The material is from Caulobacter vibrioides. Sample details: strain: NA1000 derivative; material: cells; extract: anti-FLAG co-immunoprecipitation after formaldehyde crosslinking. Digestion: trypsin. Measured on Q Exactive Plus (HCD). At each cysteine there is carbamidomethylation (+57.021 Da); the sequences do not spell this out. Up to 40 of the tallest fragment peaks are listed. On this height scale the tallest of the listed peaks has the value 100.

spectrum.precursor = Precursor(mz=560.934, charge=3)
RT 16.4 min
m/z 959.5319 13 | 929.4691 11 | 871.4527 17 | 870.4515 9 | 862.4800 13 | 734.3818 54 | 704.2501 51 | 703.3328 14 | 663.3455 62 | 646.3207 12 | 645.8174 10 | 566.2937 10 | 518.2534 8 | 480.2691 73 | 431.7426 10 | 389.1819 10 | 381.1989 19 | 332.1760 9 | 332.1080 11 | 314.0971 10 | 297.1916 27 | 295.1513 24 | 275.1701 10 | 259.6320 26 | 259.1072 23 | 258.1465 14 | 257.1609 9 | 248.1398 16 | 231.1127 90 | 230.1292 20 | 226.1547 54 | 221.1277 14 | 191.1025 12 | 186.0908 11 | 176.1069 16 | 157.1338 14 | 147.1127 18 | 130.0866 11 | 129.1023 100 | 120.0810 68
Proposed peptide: QFDSEDPKAPYQQK - high, 99%
PTMs: none
Share of listed intensity explained: 71%
Bonds covered: 9 of 13
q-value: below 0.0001
Protein: Potassium binding protein Kbp (CCNA_02779, A0A0H3C9Z0)
Protein positions: 249-262
Species: Caulobacter vibrioides
Residues whose order the peaks leave open: Q1-F2, S4-D6, Y11-Q12
Assigned peaks:
  120.08 Imm-F
  129.10 y(1)-H2O
  130.09 y(1)-NH3
  147.11 y(1)
  226.15 PK internal
  248.14 a(2)
  257.16 y(2)-H2O
  258.15 y(2)-NH3
  259.11 b(2)-NH3
  275.17 y(2)
  297.19 PKA internal
  314.10 DSE-H2O internal
  332.11 DSE internal
  332.18 y(5)(2+)
  389.18 PYQ internal
  431.74 y(7)(2+)
  480.27 y(8)(2+)
  566.29 y(4)
  645.82 y(11)(2+)
  646.32 y(5)-NH3
  663.35 y(5)
  703.33 y(12)(2+)
  704.25 b(6)-H2O
  734.38 y(6)
  862.48 y(7)
  959.53 y(8)